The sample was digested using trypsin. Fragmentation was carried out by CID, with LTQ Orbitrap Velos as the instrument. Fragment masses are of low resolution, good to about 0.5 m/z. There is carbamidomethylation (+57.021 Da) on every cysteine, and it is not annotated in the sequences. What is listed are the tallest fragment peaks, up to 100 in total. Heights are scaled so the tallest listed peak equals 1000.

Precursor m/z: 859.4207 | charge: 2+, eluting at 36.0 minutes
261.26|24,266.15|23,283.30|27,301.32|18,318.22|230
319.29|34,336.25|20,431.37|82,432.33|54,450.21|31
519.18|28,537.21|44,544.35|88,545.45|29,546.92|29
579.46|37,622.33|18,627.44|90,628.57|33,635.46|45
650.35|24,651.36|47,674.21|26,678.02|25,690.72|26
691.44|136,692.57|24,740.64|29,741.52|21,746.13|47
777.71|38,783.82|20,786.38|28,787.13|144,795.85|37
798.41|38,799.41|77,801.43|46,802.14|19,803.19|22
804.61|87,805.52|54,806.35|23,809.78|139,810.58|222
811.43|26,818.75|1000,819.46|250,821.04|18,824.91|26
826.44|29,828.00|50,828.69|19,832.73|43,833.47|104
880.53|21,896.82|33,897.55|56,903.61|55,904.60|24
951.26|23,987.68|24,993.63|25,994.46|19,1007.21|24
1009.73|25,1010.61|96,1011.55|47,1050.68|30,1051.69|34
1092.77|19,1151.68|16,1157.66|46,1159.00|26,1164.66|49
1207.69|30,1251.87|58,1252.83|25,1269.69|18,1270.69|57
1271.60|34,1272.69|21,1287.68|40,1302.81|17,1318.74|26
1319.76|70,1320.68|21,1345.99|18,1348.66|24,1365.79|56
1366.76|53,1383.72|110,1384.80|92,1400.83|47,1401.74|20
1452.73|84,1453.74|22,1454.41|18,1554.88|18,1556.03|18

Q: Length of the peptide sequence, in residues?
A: Residue count: 15.

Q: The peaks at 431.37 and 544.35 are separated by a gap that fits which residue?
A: For a gap of 112.98, the match is leucine or isoleucine (L/I), with residue mass 113.08.

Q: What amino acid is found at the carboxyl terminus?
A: The residue is lysine (K).

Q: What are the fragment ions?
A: 261.26 y2, 266.15 b2, 318.22 y3, 336.25 b3-NH3, 431.37 y4, 450.21 b4-NH3, 537.21 b5-NH3, 544.35 y5, 545.45 y5 13C, 650.35 b6-H2O, 651.36 b6-NH3, 691.44 y6, 692.57 y6 13C, 798.41 b7-NH3, 804.61 y7, 805.52 y7 13C, 903.61 y8, 904.60 y8 13C, 1010.61 b9-NH3, 1011.55 b9-NH3 13C, 1050.68 y9, 1164.66 y10, 1269.69 b11-H2O, 1270.69 b11-NH3, 1271.60 b11-NH3 13C, 1287.68 b11, 1365.79 y12, 1366.76 y12 13C, 1383.72 b12-NH3, 1384.80 b12-NH3 13C, 1400.83 b12, 1401.74 b12 13C, 1452.73 y13, 1453.74 y13 13C

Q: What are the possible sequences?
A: QHSNSNM(ox)VIM(ox)LIGNK [confident, 99%]

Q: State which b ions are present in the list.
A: b2, b11 and b12.

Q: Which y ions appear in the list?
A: y2, y3, y4, y5, y6, y7, y8, y9, y10, y12 and y13.

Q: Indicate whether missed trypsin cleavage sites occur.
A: Zero missed sites.